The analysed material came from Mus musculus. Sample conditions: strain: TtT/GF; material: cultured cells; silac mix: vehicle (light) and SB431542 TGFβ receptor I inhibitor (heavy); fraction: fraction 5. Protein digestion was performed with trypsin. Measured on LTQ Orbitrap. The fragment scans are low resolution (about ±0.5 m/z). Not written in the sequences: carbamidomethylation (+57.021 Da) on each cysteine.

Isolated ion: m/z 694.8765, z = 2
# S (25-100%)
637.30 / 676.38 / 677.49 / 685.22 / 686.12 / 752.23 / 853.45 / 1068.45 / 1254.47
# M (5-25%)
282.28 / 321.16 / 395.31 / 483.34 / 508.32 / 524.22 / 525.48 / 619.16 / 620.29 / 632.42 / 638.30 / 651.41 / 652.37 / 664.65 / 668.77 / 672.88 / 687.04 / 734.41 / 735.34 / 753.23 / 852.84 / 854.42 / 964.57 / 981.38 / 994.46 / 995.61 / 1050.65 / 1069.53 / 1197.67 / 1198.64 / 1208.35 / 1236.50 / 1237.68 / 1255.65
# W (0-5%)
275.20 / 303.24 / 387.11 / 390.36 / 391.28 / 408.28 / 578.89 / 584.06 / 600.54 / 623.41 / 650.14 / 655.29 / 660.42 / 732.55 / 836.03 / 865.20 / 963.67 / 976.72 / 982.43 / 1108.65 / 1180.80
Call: K[+6.0201]GESQTDIEITR[+6.0201]
Confidence: 99%
Next best: nothing close
Mass error: +2.8 ppm | Matched intensity: 65% | Protein match: T-complex protein 1 subunit gamma (Cct3, P80318) | Location: 249-260 | Organism: Mus musculus | Precursor neutral mass: 1387.738 Da
Peaks accounted for:
- y2, 282.28
- b3-H2O, 303.24
- b3, 321.16
- y3, 395.31
- b4, 408.28
- a5, 508.32
- y4, 524.22
- b6-H2O or y5-H2O, 619.16
- y5 or b6, 637.30
- parent-H2O++, 686.12
- y6 or b7, 752.23
- y7, 853.45
- y7 M+1, 854.42
- b8, 865.20
- y8, 981.38
- y8 M+1, 982.43
- b9, 994.46
- b9 M+1, 995.61
- y9, 1068.45
- y9 M+1, 1069.53
- y10, 1197.67
- y10 M+1, 1198.64
- b11, 1208.35
- y11-H2O, 1236.50
- y11, 1254.47
- y11 M+1, 1255.65